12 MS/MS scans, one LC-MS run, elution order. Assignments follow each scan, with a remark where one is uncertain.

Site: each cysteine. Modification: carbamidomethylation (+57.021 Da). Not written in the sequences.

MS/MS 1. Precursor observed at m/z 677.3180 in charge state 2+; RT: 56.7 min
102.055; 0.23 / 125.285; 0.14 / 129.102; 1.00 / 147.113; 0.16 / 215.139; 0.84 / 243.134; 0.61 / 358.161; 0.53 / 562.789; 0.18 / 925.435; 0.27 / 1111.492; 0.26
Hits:
1) IEDAPTTSS[+79.9663]PKK - 0.45
2) IEDAPTTS[+79.9663]SPKK - 0.25
3) IEDAPTT[+79.9663]SSPKK - 0.15
4) IEDAPT[+79.9663]TSSPKK - 0.10
Peak identities (first sequence): 129.10 [y_1-H2O], 215.14 [a_2], 243.13 [b_2], 358.16 [b_3], 925.44 [y_8], 1111.49 [y_10], 102.06 [immonium E], 147.11 [y_1]

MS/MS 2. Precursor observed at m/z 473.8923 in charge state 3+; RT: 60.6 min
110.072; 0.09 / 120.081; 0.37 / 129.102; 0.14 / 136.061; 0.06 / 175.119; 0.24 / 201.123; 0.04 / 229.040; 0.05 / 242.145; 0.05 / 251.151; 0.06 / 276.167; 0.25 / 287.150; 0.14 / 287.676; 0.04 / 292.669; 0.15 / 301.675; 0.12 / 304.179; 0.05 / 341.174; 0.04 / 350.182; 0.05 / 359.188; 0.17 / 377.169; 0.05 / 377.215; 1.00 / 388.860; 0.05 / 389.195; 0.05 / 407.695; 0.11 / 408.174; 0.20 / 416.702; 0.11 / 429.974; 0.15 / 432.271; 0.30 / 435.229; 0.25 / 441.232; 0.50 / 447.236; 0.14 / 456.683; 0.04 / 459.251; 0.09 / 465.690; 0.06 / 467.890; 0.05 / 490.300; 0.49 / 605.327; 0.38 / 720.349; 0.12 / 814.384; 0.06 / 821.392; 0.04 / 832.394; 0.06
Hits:
1) FRKS[+79.9663]TDDLTTR - 0.95
Peak identities: 377.22 [y_3], 441.23 [p-H3PO4^3], 490.30 [y_4], 605.33 [y_5], 120.08 [immonium F], 432.27 [b_3], 276.17 [y_2], 175.12 [y_1], 408.17 [b_6^2], 359.19 [b_6-H3PO4^2], 287.15 [b_2-NH3], 301.68 [b_5-H3PO4^2], 720.35 [y_6], 416.70 [b_7-H3PO4^2], 251.15 [b_4-H3PO4^2], 465.69 [b_7^2], 832.39 [b_7-H3PO4], 304.18 [b_2], 467.89 [p-H2O^3], 821.39 [y_7], 456.68 [b_7-H2O^2]

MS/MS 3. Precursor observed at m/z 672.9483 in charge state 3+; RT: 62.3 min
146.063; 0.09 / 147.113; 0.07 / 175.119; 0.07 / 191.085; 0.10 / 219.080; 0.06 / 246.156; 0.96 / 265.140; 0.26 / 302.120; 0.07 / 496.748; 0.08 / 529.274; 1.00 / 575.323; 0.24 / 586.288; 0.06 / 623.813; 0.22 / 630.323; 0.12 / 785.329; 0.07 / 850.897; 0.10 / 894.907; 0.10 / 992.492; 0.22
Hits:
1) MSTVDREDS[+79.9663]TNATPADAR - 0.35
2) MST[+79.9663]VDREDSTNATPADAR - 0.30
3) MSTVDREDST[+79.9663]NATPADAR - 0.20
Peak identities (first sequence): 529.27 [y_5], 246.16 [y_2], 265.14 [y_5^2], 630.32 [y_6], 850.90 [y_16-H3PO4^2], 191.09 [a_2], 302.12 [b_3-H2O], 175.12 [y_1], 219.08 [b_2]

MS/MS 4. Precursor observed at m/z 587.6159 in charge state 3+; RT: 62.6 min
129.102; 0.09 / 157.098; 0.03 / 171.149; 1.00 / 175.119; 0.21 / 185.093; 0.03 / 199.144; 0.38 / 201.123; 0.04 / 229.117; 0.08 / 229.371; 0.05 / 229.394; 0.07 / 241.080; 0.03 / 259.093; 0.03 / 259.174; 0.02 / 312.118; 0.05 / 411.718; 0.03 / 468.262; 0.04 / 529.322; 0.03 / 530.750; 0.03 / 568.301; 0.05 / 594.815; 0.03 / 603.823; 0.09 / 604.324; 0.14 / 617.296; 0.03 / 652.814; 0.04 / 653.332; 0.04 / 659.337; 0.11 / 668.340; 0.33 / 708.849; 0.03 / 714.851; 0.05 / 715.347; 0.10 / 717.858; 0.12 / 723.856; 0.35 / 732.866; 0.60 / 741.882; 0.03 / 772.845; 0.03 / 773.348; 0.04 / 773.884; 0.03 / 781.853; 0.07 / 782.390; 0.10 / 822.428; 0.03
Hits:
1) VVEEAAEIHSS[+79.9663]PTRR - 0.80
2) VVEEAAEIHS[+79.9663]SPTRR - 0.20
Peak identities (first sequence): 171.15 [a_2], 732.87 [y_13-H3PO4^2], 199.14 [b_2], 668.34 [y_12-H3PO4^2], 175.12 [y_1], 782.39 [y_14-H3PO4^2], 603.82 [y_11-H3PO4^2], 229.12 [int VE], 781.85 [y_13^2], 568.30 [y_10-H3PO4^2], 652.81 [y_11^2], 773.35 [y_13-NH3^2], 468.26 [y_8-H3PO4^2], 201.12 [int VE-CO], 772.85 [y_13-H2O^2], 259.09 [int EE], 822.43 [y_7-H3PO4], 241.08 [int EE-H2O], 411.72 [y_7-H3PO4^2], 617.30 [y_10^2], 529.32 [y_4]

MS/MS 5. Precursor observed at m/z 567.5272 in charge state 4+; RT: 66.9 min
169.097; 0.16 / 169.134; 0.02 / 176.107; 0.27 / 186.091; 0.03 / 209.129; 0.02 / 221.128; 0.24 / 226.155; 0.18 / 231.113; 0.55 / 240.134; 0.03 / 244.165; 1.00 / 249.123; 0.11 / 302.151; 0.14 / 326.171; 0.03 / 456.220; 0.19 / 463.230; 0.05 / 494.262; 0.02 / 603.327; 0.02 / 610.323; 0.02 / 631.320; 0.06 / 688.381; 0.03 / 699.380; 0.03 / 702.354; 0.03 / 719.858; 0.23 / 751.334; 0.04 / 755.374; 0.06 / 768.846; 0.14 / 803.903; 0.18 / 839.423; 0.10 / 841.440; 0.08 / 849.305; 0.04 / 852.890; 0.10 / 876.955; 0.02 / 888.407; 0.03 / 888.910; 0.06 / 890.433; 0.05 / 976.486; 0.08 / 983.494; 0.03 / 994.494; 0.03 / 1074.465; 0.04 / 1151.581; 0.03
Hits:
1) FTAPAPVEHPKPES[+79.9663]PRSDPK - 0.85
Peak identities: 244.17 [y_2], 231.11 [b_2-H2O], 221.13 [a_2], 456.22 [int PRSD], 226.16 [y_2-H2O], 169.10 [int AP], 302.15 [b_3-H2O], 249.12 [b_2], 841.44 [y_15-H3PO4^2], 631.32 [int PAPVEH], 463.23 [int PVEH], 890.43 [y_15^2], 1074.47 [y_9-H2O], 326.17 [int PVE], 240.13 [int APA], 994.49 [y_9-H3PO4], 688.38 [int PVEHPK], 699.38 [y_6], 610.32 [y_11-H3PO4^2], 494.26 [int PAPVE], 876.96 [y_16-H3PO4^2]

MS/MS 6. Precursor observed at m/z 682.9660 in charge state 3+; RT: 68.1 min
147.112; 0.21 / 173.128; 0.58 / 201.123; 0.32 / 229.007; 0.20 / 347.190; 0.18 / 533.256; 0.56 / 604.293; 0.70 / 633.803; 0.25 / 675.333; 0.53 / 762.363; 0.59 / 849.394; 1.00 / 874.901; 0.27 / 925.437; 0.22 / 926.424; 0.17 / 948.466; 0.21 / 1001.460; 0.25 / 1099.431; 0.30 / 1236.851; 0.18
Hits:
1) VTS[+79.9663]TSREEEVSSAAGEEAK - 0.40
2) VTSTS[+79.9663]REEEVSSAAGEEAK - 0.35
3) VTST[+79.9663]SREEEVSSAAGEEAK - 0.20
Peak identities (first sequence): 849.39 [y_9], 604.29 [y_6], 762.36 [y_8], 173.13 [a_2], 533.26 [y_5], 675.33 [y_7], 201.12 [b_2], 1099.43 [b_9], 874.90 [y_17-H3PO4^2], 1001.46 [b_9-H3PO4], 948.47 [y_10], 147.11 [y_1], 347.19 [y_3]

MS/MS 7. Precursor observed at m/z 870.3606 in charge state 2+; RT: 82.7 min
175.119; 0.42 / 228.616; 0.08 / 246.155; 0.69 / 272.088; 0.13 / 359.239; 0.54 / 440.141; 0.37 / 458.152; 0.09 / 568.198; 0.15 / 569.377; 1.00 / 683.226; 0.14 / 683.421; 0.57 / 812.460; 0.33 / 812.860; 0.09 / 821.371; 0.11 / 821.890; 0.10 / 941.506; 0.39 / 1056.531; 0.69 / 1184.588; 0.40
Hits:
1) SS[+79.9663]DGEQDEENPILAR - 0.70
2) S[+79.9663]SDGEQDEENPILAR - 0.30
Peak identities (first sequence): 569.38 [y_5], 1056.53 [y_9], 246.16 [y_2], 683.42 [y_6], 359.24 [y_3], 175.12 [y_1], 1184.59 [y_10], 941.51 [y_8], 812.46 [y_7], 272.09 [b_3-H3PO4], 821.37 [p-H3PO4^2], 458.15 [b_5-H3PO4]

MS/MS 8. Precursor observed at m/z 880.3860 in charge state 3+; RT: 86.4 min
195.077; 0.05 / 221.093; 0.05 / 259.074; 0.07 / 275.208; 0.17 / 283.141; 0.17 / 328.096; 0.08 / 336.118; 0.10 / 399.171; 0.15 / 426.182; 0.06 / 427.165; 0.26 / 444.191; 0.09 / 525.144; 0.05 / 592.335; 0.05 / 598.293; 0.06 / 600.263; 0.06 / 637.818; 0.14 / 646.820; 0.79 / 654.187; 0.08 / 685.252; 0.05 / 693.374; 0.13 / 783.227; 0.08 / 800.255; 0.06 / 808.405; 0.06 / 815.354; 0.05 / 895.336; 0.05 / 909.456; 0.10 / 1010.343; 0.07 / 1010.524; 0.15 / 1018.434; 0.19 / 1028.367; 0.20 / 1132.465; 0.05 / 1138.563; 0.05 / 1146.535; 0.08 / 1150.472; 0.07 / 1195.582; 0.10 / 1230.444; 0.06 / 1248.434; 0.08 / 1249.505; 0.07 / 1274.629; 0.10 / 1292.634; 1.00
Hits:
1) QM[+15.9949]S[+79.9663]VEELDYGVPGQTTDTTTDKK - 0.99
Peak identities: 1292.63 [y_12], 646.82 [y_12^2], 1028.37 [b_8], 275.21 [y_2], 283.14 [int PGQ], 637.82 [y_12-H2O^2], 693.37 [y_6], 909.46 [y_8], 1195.58 [y_11], 1274.63 [y_12-H2O], 336.12 [int DYG], 444.19 [b_4-H3PO4], 783.23 [b_6-NH3], 654.19 [b_5-NH3], 1150.47 [b_10-H3PO4], 259.07 [b_2-NH3], 808.41 [y_7], 800.26 [b_6], 598.29 [y_11^2], 1230.44 [b_10-H2O], 600.26 [int PGQTTD], 592.34 [y_5], 221.09 [int YG], 815.35 [b_7-H3PO4], 895.34 [b_7-H2O], 1138.56 [y_10], 525.14 [b_4-NH3]

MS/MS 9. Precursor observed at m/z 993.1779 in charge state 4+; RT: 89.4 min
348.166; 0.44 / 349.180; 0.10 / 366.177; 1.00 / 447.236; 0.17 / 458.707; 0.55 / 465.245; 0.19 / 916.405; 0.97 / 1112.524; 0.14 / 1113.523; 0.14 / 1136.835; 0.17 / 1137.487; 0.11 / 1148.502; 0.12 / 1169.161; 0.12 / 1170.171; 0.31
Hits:
1) EHVVPDEEIDSGRM[+15.9949]DELEKY[+79.9663]SSESPVPPEEDSSR - 0.25
2) EHVVPDEEIDSGRM[+15.9949]DELEKYSSES[+79.9663]PVPPEEDSSR - 0.20
3) EHVVPDEEIDS[+79.9663]GRM[+15.9949]DELEKYSSESPVPPEEDSSR - 0.05
Peak identities (first sequence): 366.18 [b_3], 916.41 [y_8], 458.71 [y_8^2], 348.17 [b_3-H2O], 465.25 [b_4], 447.24 [b_4-H2O], 1113.52 [y_10 M+1], 1112.52 [y_10], 1169.16 [y_30^3], 349.18 [y_3]

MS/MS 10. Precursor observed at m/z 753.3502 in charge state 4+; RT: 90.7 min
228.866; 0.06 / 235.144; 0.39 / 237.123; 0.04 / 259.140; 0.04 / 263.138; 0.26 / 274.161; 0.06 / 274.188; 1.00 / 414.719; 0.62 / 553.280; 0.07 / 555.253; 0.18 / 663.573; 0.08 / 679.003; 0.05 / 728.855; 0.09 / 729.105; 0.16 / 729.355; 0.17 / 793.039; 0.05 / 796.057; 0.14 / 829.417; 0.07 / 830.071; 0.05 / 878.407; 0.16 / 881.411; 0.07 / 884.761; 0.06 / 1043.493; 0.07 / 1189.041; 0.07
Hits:
1) YVYTHDVYVDSTTGRPFT[+79.9663]PGREDVR - 0.35
2) YVYTHDVYVDS[+79.9663]TTGRPFTPGREDVR - 0.10
3) YVYTHDVYVDST[+79.9663]TGRPFTPGREDVR - 0.05
4) YVYTHDVYVDSTT[+79.9663]GRPFTPGREDVR - 0.05
Peak identities (first sequence): 274.19 [y_2], 414.72 [y_7^2], 235.14 [a_2], 263.14 [b_2], 555.25 [int PGRED], 729.36 [p-H3PO4^4 M+2], 729.11 [p-H3PO4^4 M+1], 878.41 [b_7], 728.86 [p-H3PO4^4], 829.42 [y_15-H3PO4^2]

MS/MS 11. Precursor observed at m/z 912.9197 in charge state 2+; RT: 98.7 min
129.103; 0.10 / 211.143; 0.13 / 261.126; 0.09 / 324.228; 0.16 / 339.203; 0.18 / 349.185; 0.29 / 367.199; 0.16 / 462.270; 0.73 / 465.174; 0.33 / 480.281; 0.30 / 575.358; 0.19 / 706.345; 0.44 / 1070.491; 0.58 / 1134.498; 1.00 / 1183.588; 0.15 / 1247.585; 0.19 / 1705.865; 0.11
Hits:
1) SS[+79.9663]PLLIPSEDPVM[+15.9949]ESK - 0.75
2) S[+79.9663]SPLLIPSEDPVM[+15.9949]ESK - 0.15
Peak identities (first sequence): 1134.50 [y_10], 706.35 [y_6], 465.17 [b_4], 480.28 [b_5-H3PO4], 1247.59 [y_11], 324.23 [int PLL], 367.20 [b_4-H3PO4], 1183.59 [y_11-CH4SO], 211.14 [int PL], 129.10 [y_1-H2O]

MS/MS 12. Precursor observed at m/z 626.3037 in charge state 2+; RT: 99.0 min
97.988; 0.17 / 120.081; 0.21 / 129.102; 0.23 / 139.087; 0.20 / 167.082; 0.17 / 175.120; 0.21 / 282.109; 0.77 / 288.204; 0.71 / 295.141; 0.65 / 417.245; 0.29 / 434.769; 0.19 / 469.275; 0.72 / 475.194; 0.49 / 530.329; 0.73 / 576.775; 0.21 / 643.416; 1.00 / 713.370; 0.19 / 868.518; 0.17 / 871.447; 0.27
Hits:
1) ESS[+79.9663]PQLLELR - 0.90
2) ES[+79.9663]SPQLLELR - 0.05
Peak identities (first sequence): 643.42 [y_5], 530.33 [y_4], 469.28 [y_8-H3PO4^2], 288.20 [y_2], 417.25 [y_3], 175.12 [y_1], 434.77 [y_7^2], 868.52 [y_7]

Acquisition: Origin (species): Caenorhabditis elegans. The study asks how C. elegans encodes a learned salt concentration, and seeks neuronal targets of the kinase PKC-1. Neuron-specific proteins were biotinylated by pan-neuronal TurboID and enriched with streptavidin. Total and phosphopeptide profiles were then compared between pkc-1 loss-of-function mutants and worms expressing gain-of-function pkc-1 pan-neuronally, in triplicate. Enzymatic digestion was performed using trypsin. Fragment spectra were generated by HCD and measured on Q Exactive HF.